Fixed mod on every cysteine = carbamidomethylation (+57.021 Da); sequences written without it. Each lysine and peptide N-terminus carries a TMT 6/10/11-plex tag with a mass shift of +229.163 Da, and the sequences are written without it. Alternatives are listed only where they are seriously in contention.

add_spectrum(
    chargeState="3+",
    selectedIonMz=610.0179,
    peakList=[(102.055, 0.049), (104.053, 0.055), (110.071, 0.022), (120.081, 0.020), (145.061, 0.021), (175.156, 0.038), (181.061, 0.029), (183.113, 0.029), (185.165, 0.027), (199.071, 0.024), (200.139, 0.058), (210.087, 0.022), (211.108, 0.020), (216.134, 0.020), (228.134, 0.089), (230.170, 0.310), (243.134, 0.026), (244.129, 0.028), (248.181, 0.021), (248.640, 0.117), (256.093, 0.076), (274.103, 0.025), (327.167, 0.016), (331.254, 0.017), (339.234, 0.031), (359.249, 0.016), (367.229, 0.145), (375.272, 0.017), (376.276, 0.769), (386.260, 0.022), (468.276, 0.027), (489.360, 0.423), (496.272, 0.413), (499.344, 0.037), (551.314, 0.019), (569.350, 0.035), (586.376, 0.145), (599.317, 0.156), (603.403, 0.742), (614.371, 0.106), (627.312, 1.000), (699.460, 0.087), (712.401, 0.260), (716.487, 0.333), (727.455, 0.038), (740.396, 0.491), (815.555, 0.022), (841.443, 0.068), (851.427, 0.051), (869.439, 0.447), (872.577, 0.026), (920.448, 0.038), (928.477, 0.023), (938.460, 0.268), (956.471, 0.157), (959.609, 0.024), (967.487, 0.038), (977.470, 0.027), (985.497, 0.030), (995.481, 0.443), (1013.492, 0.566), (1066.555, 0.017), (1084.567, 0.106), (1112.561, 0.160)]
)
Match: HEMIESGVINLK
Confidence in the match: firm
Precursor error: -0.6 ppm | Protein: ATP synthase F(1) complex subunit beta, mitochondrial (ATP5F1B, P06576) | Protein positions: 248-259 | Neutral mass: 1827.032 Da | Order not fixed by the main ion series: none
Annotation:
* 102.055 = imm E
* 104.053 = imm M
* 110.071 = imm H
* 145.061 = internal SG
* 200.139 = internal IN-CO
* 228.134 = internal IN
* 230.170 = intact tag
* 243.134 = internal IE
* 244.129 = internal SGV
* 248.640 = b2^2
* 256.093 = internal ESG-H2O
* 274.103 = internal ESG
* 339.234 = a1
* 359.249 = y1-NH3
* 367.229 = b1
* 376.276 = y1
* 468.276 = a2
* 489.360 = y2
* 496.272 = b2
* 586.376 = y3-NH3
* 599.317 = a3
* 603.403 = y3
* 627.312 = b3
* 699.460 = y4-NH3
* 712.401 = a4
* 716.487 = y4
* 740.396 = b4
* 815.555 = y5
* 841.443 = a5
* 851.427 = b5-H2O
* 869.439 = b5
* 872.577 = y6
* 928.477 = a6
* 938.460 = b6-H2O
* 956.471 = b6
* 959.609 = y7
* 985.497 = a7
* 995.481 = b7-H2O
* 1013.492 = b7
* 1084.567 = a8
* 1112.561 = b8

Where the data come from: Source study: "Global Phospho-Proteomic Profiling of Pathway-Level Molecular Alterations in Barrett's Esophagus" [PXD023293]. Species sampled: Homo sapiens. Protein cleavage by trypsin. Instrument of acquisition: Q Exactive HF-X. The software merged each recognised isotope cluster into one peak at charge 1.